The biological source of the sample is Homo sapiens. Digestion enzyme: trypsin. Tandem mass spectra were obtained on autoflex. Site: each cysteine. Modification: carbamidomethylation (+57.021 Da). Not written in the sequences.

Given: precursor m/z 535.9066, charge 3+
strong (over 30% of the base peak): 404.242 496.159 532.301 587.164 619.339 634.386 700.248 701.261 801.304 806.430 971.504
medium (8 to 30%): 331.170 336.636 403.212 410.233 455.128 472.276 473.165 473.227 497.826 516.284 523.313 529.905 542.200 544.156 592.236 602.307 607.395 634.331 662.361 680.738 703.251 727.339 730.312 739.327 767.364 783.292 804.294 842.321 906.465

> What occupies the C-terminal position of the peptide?
The residue is lysine (K).

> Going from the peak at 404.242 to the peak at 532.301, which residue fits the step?
The spacing comes out at 128.059. That corresponds to glutamine (Q), residue mass 128.059.

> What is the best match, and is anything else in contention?
- CHCELTWSQLSGK | almost certain, 99%

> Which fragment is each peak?
m/z 404.24: y(4)
m/z 532.30: y(5)
m/z 619.34: y(6)
m/z 403.21: y(7)²⁺
m/z 906.47: y(8)
m/z 587.16: b(4)
m/z 700.25: b(5)
m/z 801.30: b(6)
m/z 730.31: b(12)²⁺
m/z 602.31: y(6)-NH3
m/z 783.29: b(6)-H2O
m/z 529.91: p-H2O³⁺

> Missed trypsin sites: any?
None present.

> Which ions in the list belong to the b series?
b4, b5, b6 and b12.

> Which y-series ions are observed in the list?
y4, y5, y6, y7 and y8.

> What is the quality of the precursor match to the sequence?
The calculated m/z is 535.9098, so the error is -6.0 ppm.